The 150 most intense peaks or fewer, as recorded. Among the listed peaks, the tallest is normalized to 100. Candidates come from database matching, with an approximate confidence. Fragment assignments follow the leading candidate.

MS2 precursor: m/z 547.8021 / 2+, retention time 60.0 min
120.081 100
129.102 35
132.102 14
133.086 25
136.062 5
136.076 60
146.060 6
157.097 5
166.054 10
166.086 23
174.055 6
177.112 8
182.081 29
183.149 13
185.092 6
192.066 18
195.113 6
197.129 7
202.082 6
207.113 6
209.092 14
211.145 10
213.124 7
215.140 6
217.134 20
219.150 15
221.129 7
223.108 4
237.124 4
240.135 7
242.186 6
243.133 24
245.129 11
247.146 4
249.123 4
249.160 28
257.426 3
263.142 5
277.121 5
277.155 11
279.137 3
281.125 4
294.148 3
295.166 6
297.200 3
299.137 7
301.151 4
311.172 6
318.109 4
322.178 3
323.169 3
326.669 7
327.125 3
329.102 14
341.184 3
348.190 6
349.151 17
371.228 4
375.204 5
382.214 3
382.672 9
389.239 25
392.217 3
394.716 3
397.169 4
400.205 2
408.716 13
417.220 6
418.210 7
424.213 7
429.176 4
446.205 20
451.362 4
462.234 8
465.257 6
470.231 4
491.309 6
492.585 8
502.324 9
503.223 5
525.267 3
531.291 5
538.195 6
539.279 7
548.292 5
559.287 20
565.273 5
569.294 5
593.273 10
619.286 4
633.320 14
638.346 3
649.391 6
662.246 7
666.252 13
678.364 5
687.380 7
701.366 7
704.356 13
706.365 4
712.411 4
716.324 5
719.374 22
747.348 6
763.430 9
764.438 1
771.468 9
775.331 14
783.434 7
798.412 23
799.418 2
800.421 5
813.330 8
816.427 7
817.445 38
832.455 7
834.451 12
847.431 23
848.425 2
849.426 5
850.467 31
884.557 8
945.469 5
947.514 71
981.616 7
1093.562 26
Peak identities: 132.102 -> y1 +L, 389.239 -> y3 +KE, 502.324 -> y4 +I, 649.391 -> y5 +F, 763.430 -> y6 +N, 850.467 -> y7 +S, 947.514 -> y8 +P, 245.129 -> b2 +FP, 446.205 -> b4 +SN, 593.273 -> b5 +F, 834.451 -> b7 +IK, 243.133 -> y2-H2O, 371.228 -> y3-H2O, 832.455 -> y7-H2O, 417.220 -> y7-NH3(2+), 465.257 -> y8-H2O(2+), 429.176 -> b4-NH3, 217.134 -> a2, 418.210 -> a4, 565.273 -> a5, 539.279 -> prec-NH3(2+), 281.125 -> internal PSN-H2O, 299.137 -> internal PSN, 349.151 -> internal SNF, 375.204 -> internal NFI, 462.234 -> internal SNFI, 559.287 -> internal PSNFI, 687.380 -> internal PSNFIK, 120.081 -> immonium F, 764.438 -> y6+i
Top hit: FPSNFIKEL
Confidence: high, 99%
Mods: none
Mass error: +8.1 ppm
Explained intensity: 35%
Backbone bonds with an ion: 8 of 8
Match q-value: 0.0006
From protein: SH3 domain-containing kinase-binding protein 1 (SH3KBP1, Q96B97)
Protein positions: 147-155
Organism: Homo sapiens
Order taken from the database: none

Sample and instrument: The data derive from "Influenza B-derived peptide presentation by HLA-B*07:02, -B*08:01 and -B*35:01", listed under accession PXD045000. Sample from Homo sapiens. Sample details: strain: C1R.B*35:01; material: B-lymphoblastoid cells; genotype: transfected with HLA-B*35:01; treatment: uninfected; extract: HLA class I peptides immunopurified with W6/32 antibody; fraction: pool 3. There was no protease digestion in this experiment. Acquisition instrument: Q Exactive.